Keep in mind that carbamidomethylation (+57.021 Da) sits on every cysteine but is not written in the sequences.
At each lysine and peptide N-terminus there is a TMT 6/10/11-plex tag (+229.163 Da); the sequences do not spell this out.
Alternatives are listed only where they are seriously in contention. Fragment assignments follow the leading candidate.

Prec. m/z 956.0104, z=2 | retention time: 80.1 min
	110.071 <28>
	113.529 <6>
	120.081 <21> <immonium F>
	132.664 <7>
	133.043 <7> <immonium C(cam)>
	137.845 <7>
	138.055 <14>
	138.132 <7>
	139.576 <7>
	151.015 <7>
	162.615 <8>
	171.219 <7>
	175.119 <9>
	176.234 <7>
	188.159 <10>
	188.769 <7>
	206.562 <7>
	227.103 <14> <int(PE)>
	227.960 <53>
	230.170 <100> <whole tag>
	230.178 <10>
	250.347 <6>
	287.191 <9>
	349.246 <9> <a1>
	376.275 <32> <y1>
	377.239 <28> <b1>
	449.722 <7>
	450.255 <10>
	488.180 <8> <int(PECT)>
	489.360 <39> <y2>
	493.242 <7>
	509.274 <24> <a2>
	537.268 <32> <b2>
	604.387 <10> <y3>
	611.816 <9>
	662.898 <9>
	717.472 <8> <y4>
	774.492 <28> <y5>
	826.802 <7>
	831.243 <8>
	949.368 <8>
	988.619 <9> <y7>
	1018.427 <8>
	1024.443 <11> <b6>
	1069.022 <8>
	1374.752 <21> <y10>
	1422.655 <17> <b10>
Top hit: FCPECTLGLDIK
Conf.: 99%
Molecular formula: C79[13C]8H141N17[15N]2O24S2; Precursor mass error: +0.8 ppm; Share of listed intensity explained: 59%; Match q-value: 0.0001; Protein's organism: Drosophila melanogaster; Precursor neutral mass: 1910.006 Da; Order taken from the database: P3-C5

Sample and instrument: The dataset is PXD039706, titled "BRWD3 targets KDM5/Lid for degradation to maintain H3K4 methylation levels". In terms of species, the sample is from Drosophila melanogaster. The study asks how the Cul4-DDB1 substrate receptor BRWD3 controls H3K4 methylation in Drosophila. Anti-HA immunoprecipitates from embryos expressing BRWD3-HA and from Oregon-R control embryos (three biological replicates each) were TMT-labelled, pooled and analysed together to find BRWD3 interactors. Sample conditions: material: embryos; time: 18-24 h after egg laying; extract: anti-HA immunoprecipitation; mixed conditions: BRWD3-HA IP and Oregon-R control IP, 3 replicates each. The protein sample was treated with trypsin for digestion. MS2 spectra: HCD, acquired on Orbitrap Fusion.